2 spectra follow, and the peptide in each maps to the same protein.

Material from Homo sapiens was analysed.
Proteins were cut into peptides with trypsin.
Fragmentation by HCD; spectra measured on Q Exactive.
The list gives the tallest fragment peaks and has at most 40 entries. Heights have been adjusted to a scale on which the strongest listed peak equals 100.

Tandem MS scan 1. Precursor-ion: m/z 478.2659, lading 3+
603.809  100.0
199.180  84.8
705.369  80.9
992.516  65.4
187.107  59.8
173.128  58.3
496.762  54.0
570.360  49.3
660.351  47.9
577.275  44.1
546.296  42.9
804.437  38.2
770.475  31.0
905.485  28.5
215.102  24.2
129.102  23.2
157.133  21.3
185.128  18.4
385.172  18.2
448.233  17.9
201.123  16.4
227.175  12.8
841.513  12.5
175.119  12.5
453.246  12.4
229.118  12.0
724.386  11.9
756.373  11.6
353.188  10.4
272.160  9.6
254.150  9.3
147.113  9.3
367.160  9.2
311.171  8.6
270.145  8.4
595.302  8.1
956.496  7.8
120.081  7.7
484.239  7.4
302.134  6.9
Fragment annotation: y1 (175.119), y3 (448.233), y4 (577.275), y5 (705.369), y5++ (353.188), y6 (804.437), y7 (905.485), y7++ (453.246), y8 (992.516), y8++ (496.762), y9++ (546.296), y10++ (603.809), y11++ (660.351), b2 (227.175), y10-NH3++ (595.302), a2 (199.180), internal TV-CO (173.128), internal VS (187.107), internal TV (201.123), internal DV (215.102), internal ID (229.118), internal DVS (302.134)
Possible peptides:
1. IIDVSTVKELC(+57.02)R (almost certain)

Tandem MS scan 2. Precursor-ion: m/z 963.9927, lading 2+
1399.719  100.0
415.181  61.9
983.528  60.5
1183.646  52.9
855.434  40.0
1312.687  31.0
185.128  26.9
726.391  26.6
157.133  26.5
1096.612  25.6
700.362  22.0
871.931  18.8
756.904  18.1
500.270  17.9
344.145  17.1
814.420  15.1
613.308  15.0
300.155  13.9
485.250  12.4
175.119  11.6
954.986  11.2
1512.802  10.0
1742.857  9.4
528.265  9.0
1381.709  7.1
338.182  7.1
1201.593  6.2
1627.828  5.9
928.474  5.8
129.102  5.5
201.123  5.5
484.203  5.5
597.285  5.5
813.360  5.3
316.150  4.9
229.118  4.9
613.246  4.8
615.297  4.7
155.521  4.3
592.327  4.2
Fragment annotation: y1 (175.119), y2 (338.182), y3 (485.250), y4 (613.308), y5 (726.391), y6 (855.434), y7 (983.528), y8 (1096.612), y9 (1183.646), y9++ (592.327), y10 (1312.687), y11 (1399.719), y11++ (700.362), y12 (1512.802), y12++ (756.904), y13 (1627.828), y13++ (814.420), y14 (1742.857), y14++ (871.931), y15++ (928.474), b2 (185.128), b3 (300.155), b4 (415.181), b5 (528.265), b6 (615.297), b11 (1201.593), y11-H2O (1381.709), b6-H2O (597.285), b8-H2O (813.360), a2 (157.133), a5 (500.270), precursor-H2O++ (954.986), internal IS (201.123), internal LD (229.118), internal DIS (316.150), internal LDD (344.145)
Possible peptides:
1. ALDDISESIKELQFYR (almost certain)

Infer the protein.
Oligoribonuclease, mitochondrial (REXO2, Q9Y3B8).

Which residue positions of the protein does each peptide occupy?
IIDVSTVKELCR (166-177), ALDDISESIKELQFYR (196-211).

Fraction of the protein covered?
28 out of 237 residues (12%).